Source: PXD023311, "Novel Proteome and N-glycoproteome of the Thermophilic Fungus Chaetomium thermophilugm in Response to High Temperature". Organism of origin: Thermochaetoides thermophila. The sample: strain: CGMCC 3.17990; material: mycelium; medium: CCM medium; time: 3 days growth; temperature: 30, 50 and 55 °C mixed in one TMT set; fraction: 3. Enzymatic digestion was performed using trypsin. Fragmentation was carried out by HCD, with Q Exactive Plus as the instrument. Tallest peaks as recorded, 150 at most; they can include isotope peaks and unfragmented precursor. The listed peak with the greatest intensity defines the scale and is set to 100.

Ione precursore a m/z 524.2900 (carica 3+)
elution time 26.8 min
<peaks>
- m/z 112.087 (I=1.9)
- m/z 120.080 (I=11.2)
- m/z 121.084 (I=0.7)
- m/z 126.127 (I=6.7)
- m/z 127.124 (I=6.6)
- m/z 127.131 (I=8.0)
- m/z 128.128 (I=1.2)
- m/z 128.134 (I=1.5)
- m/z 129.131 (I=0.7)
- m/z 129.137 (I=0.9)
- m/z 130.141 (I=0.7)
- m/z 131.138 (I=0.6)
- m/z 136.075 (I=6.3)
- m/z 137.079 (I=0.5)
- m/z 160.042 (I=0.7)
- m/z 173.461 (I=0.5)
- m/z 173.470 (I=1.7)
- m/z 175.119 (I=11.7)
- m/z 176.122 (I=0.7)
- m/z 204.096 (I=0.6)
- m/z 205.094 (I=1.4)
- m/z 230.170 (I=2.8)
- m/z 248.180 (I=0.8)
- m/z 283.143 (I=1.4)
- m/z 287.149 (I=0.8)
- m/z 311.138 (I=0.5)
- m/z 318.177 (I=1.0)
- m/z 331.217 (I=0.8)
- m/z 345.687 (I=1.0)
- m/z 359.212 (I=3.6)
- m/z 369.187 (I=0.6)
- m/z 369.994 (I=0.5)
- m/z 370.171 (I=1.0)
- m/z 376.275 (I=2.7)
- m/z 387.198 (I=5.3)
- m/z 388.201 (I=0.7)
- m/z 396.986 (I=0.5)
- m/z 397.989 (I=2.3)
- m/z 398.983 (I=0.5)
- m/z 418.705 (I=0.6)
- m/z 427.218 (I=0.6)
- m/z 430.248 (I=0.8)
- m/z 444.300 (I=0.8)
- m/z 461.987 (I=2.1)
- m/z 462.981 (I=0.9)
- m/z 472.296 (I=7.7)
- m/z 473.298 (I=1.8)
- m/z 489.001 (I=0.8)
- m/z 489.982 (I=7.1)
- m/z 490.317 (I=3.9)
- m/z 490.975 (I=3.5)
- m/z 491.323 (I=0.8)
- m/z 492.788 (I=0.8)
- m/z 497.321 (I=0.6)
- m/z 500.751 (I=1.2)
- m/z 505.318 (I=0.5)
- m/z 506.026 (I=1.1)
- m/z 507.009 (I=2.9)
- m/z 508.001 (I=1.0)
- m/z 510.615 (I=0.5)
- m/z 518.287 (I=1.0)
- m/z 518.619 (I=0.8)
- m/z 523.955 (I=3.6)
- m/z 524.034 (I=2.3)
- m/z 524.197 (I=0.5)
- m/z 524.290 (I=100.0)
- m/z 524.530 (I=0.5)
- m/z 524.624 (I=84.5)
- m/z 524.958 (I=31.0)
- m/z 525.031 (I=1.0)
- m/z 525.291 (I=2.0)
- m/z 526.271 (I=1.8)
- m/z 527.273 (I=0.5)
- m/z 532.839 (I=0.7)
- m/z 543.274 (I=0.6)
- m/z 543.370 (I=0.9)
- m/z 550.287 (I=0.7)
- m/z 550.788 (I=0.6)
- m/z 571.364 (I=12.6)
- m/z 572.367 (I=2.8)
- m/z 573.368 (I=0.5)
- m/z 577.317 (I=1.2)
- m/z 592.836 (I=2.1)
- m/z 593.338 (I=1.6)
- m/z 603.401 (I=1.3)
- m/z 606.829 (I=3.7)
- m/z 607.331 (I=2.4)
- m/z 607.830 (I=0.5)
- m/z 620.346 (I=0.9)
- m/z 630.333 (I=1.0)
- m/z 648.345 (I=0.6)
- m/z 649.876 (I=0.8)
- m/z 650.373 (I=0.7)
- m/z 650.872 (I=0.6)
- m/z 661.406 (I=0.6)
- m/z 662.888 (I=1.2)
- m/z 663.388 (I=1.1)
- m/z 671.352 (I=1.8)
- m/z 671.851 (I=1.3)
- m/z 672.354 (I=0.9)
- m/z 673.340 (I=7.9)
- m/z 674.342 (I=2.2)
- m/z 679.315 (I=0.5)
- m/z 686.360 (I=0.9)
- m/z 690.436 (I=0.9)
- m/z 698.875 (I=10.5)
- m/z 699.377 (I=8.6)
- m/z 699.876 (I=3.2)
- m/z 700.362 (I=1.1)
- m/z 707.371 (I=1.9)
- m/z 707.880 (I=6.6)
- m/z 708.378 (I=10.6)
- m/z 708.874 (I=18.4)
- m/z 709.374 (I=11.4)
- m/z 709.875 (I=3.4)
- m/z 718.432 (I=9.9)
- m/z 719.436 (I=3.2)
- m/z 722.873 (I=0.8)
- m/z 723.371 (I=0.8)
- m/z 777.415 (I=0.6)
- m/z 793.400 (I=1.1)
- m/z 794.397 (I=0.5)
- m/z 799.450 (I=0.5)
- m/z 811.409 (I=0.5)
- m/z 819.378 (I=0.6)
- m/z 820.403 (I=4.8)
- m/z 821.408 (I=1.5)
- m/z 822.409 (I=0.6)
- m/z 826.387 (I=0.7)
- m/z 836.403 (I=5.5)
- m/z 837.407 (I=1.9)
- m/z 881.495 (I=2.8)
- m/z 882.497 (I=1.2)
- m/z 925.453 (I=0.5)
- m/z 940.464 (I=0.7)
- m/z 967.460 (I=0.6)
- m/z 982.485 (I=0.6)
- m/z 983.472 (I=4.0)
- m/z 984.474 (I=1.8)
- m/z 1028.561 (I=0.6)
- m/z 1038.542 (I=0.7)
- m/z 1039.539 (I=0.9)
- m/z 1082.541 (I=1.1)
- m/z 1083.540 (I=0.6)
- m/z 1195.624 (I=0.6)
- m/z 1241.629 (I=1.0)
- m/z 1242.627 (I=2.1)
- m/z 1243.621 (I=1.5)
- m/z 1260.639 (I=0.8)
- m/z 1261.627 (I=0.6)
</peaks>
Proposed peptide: [+229.1629]-ELVFYFRPDR
Match confidence: secure
Modifications: a TMT 6/10/11-plex tag on the N-terminus
Chemical formula: C72[13C]4H112N17[15N]O18
Monoisotopic mass: 1569.8507 Da
Precursor error: -1.6 ppm
Matched intensity: 74%
Bond coverage: 8 of 9
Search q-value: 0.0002
From protein: Metallo-beta-lactamase domain-containing protein (CTHT_0013210, G0S1D5)
Residues: 163-172
Species: Chaetomium thermophilum
Order not fixed by the main ion series: P8-D9
Peak annotations: 112.087 immonium R-NH3; 120.080 immonium F; 121.084 immonium F 13C; 126.127 reporter ion; 127.124 reporter ion; 127.131 reporter ion; 128.128 reporter ion; 128.134 reporter ion; 129.131 reporter ion; 129.137 reporter ion; 130.141 reporter ion; 131.138 reporter ion; 136.075 immonium Y; 137.079 immonium Y 13C; 175.119 y_1; 176.122 y_1 13C; 230.170 tag ion; 283.143 int(FY-CO); 311.138 int(FY); 331.217 a_1; 345.687 y_5²⁺; 359.212 b_1; 369.187 y_3-H2O; 370.171 y_3-NH3; 387.198 y_3; 388.201 y_3 13C; 418.705 y_6-NH3²⁺; 427.218 y_6²⁺; 444.300 a_2; 472.296 b_2; 473.298 b_2 13C; 500.751 y_7²⁺; 518.287 precursor-H2O³⁺; 518.619 precursor-H2O³⁺ 13C; 524.290 precursor³⁺; 524.624 precursor³⁺ 13C; 524.958 precursor³⁺ 13C2; 525.291 y_4-H2O; 526.271 y_4-NH3; 527.273 y_4-NH3 13C; 543.370 a_3; 550.287 y_8²⁺; 550.788 y_8²⁺ 13C; 571.364 b_3; 572.367 b_3 13C; 573.368 b_3 13C2; 592.836 b_7²⁺; 593.338 b_7²⁺ 13C; 606.829 y_9²⁺; 607.331 y_9²⁺ 13C; 607.830 y_9²⁺ 13C2; 673.340 y_5-NH3; 674.342 y_5-NH3 13C; 690.436 a_4; 698.875 b_9²⁺; 699.377 b_9²⁺ 13C; 699.876 b_9²⁺ 13C2; 718.432 b_4; 719.436 b_4 13C; 836.403 y_6-NH3; 837.407 y_6-NH3 13C; 881.495 b_5; 882.497 b_5 13C; 982.485 y_7-H2O; 983.472 y_7-NH3; 984.474 y_7-NH3 13C; 1028.561 b_6; 1082.541 y_8-NH3; 1083.540 y_8-NH3 13C; 1195.624 y_9-NH3